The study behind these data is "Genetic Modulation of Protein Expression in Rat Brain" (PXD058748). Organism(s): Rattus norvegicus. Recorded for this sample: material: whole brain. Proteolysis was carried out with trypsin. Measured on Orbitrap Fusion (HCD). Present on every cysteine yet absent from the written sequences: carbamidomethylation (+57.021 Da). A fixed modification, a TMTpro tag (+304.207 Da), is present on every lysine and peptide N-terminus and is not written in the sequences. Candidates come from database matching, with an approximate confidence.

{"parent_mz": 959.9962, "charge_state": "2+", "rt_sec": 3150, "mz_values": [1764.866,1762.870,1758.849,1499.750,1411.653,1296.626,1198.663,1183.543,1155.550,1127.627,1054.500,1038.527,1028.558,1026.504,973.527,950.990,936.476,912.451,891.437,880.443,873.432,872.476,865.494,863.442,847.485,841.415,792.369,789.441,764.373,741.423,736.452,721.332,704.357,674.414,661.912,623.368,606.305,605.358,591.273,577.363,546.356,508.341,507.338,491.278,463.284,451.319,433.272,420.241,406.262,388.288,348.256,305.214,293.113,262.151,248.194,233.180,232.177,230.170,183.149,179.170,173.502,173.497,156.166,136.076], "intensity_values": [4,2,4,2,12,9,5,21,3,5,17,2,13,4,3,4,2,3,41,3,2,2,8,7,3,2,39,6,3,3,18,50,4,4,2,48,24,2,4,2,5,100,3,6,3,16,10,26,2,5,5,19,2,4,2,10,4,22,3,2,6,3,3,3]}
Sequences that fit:
#1 DADDAVYELDGK (very high)
Mods: only the fixed ones | Monoisotopic mass: 1917.9817 Da
Peak labels: 451.319 -> y1, 508.341 -> y2, 623.368 -> y3, 736.452 -> y4, 865.494 -> y5, 1028.558 -> y6, 1127.627 -> y7, 1198.663 -> y8, 1499.750 -> y11, 420.241 -> b1, 491.278 -> b2, 606.305 -> b3, 721.332 -> b4, 792.369 -> b5, 891.437 -> b6, 1054.500 -> b7, 1183.543 -> b8, 1296.626 -> b9, 1411.653 -> b10, 605.358 -> y3-H2O, 847.485 -> y5-H2O, 873.432 -> b6-H2O, 463.284 -> a2, 764.373 -> a5, 863.442 -> a6, 1026.504 -> a7, 1155.550 -> a8, 950.990 -> precursor-H2O²⁺, 293.113 -> internal YE, 136.076 -> imm Y, 305.214 -> intact tag